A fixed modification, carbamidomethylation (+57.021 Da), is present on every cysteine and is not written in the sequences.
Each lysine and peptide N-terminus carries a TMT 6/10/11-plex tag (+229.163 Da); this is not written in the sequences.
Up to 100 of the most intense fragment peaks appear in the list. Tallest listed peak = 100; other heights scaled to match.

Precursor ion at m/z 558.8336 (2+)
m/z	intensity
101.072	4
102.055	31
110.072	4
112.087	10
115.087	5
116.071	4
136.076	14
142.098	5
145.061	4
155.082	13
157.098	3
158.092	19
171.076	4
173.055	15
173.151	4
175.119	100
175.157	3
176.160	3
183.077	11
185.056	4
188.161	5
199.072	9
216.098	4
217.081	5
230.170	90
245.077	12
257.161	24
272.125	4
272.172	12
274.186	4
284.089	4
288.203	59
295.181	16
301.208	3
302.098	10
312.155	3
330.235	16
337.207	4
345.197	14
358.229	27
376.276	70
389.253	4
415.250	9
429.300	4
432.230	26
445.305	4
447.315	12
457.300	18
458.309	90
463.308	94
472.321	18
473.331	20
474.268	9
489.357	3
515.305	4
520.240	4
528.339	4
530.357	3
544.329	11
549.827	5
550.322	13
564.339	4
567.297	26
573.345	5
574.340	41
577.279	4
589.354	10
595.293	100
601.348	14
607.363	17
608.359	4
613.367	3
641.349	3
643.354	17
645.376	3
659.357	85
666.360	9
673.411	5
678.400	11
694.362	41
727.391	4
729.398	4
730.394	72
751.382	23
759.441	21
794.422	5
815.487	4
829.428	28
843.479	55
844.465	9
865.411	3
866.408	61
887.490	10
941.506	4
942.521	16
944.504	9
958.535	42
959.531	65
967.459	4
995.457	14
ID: QVSN[+0.9840]AIVR
Match confidence: 99%
Also possible: n/a
Bond coverage: 7 of 7
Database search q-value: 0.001
Source protein: Myeloperoxidase (Mpo, P11247)
Organism: Mus musculus
Neutral mass: 1115.653 Da
Order not fixed by the main ion series: none
What each peak is: Imm-Q at 101.07, Imm-R-NH3 at 112.09, y(1)-NH3 at 158.09, y(1) at 175.12, whole tag at 230.17, y(2)-NH3 at 257.16, y(2) at 274.19, a(1) at 330.24, b(1) at 358.23, a(2) at 429.30, b(2) at 457.30, y(4) at 458.31, b(3) at 544.33, precursor-H2O++ at 549.83, precursor-NH3++ at 550.32, y(5) at 573.35, b(4)-H2O at 641.35, b(4) at 659.36, b(5) at 730.39, y(7) at 759.44, a(6) at 815.49, b(6) at 843.48

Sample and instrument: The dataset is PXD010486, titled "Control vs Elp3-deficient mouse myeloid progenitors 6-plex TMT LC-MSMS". Origin (species): Mus musculus. The sample: material: bone marrow myeloid progenitor cells (Lineage- Sca1- Kit+); genotypes mixed: control (Elp3 floxed) and Elp3-deficient (Elp3 floxed vav-iCre), 3 each. Proteins were digested with trypsin. Data were collected on Q Exactive.